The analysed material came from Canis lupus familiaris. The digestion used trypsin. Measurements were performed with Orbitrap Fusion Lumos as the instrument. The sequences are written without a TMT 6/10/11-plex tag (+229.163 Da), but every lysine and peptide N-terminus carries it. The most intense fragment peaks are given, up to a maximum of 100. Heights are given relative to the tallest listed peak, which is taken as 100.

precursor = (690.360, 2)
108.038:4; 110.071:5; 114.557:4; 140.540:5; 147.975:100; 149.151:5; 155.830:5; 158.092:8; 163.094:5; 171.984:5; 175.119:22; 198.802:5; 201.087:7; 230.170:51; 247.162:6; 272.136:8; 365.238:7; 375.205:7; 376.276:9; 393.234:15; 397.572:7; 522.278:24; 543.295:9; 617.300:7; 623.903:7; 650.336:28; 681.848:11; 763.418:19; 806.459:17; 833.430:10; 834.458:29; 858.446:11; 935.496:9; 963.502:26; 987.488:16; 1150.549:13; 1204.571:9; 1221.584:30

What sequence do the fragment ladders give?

Charge 2+ and m/z 690.360 put the neutral mass of the precursor at 1378.705 Da.

y ladder (C-terminus first), start = water + proton (19.018):
y1 175.119: +156.101 = R
y ion 617.300: +442.181 = an open gap
y ion 858.446: +241.146 = a mass that would fit L/I + Q
y ion 987.488: +129.042 = E
From the last y ion to the intact peptide (MH+): 392.22 = Y with the terminal +229.16

Here is the b series, read from the N-terminus and starting from a proton (1.007):
b1 393.234: +392.227 = Y with the terminal +229.16
b2 522.278: +129.044 = E
b3 650.336: +128.058 = Q
b4 763.418: +113.082 = L/I
b5 834.458: +71.040 = A
b6 963.502: +129.044 = E
Interval from the last b ion to the full peptide (MH+ less H2O): 398.20 = an open gap

Across the two ladders, b 963.502 to the complement of y 175.119: 242.10 = a mass that would fit N + Q

These steps get as far as YEQLAE(242.10 Da)R, leaving the gaps open. I and L are not distinguished.

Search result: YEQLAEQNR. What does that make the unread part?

QN weighs 242.102, for the gap of 242.10.
Whole peptide: calculated 1378.704 Da, measured 1378.705.

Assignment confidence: 99%
Matched peaks: 175.119 = y1; 617.300 = y5; 858.446 = y7; 987.488 = y8; 393.234 = b1; 522.278 = b2; 650.336 = b3; 763.418 = b4; 834.458 = b5; 963.502 = b6; 158.092 = y1-NH3; 272.136 = y2-NH3; 365.238 = a1; 806.459 = a5; 681.848 = parent-NH3 2+; 201.087 = int AE; 230.170 = intact tag